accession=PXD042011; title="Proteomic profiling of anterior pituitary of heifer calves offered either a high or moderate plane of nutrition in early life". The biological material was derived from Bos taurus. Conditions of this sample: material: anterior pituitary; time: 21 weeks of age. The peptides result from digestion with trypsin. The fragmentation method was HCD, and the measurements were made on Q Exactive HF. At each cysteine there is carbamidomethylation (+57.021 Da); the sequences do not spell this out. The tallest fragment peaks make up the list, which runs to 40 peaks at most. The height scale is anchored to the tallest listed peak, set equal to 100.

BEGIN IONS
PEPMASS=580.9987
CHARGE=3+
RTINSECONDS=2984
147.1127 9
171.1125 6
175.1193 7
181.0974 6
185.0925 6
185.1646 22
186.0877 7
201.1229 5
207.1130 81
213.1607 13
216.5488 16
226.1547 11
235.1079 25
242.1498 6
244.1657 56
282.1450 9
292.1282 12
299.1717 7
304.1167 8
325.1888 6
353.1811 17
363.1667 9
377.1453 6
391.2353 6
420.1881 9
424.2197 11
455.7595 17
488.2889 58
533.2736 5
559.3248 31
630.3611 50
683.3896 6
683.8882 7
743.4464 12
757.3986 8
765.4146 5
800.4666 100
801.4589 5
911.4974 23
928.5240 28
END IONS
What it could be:
#1 VIYPTAPPRPYTPLR: 90%
PTMs: none; Mass error: +1.1 ppm; Matched intensity: 8%; Bonds covered: 4 of 14; Species: Bos taurus; Order taken from the database: V1-I2, P4-P10, Y11-L14
Fragment assignments:
m/z 175.1193: y1
m/z 185.1646: a2
m/z 213.1607: b2
m/z 325.1888: y5++
m/z 683.3896: y12++
m/z 683.8882: y12++ isotope
Further peaks fit a co-eluting peptide: AYQGLAAPFPK, 2+, precursor 581.82. Ions: y1 147.1127, b2 235.1079, y2 244.1657, b3 363.1667, y3 391.2353, b4 420.1881, y4 488.2889, b5 533.2736, y5 559.3248, y6 630.3611, y7 743.4464, y8 800.4666, y9 928.5240